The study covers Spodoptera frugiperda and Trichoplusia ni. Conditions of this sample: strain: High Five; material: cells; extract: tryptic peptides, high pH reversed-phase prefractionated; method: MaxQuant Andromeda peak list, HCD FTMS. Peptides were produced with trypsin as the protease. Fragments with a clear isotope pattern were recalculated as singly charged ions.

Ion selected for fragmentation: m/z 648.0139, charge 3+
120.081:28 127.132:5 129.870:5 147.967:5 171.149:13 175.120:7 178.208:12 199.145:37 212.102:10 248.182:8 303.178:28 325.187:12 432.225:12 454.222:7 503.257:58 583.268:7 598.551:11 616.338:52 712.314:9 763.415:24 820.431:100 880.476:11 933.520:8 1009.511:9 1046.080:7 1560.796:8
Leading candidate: VVVPNIEEELGFLAEQR, probability 99%
PTMs: none
Precursor error: -0.4 ppm
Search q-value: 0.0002
Order not fixed by the main ion series: V3-E8
Labelled peaks: {"immonium F": 120.081, "a2": 171.149, "y1": 175.120, "b2": 199.145, "int PN": 212.102, "y2": 303.178, "int PNI": 325.187, "y3": 432.225, "y4": 503.257, "int PNIEE": 583.268, "y5": 616.338, "int PNIEEE": 712.314, "y6": 763.415, "y7": 820.431, "b8": 880.476, "y8": 933.520, "b9": 1009.511}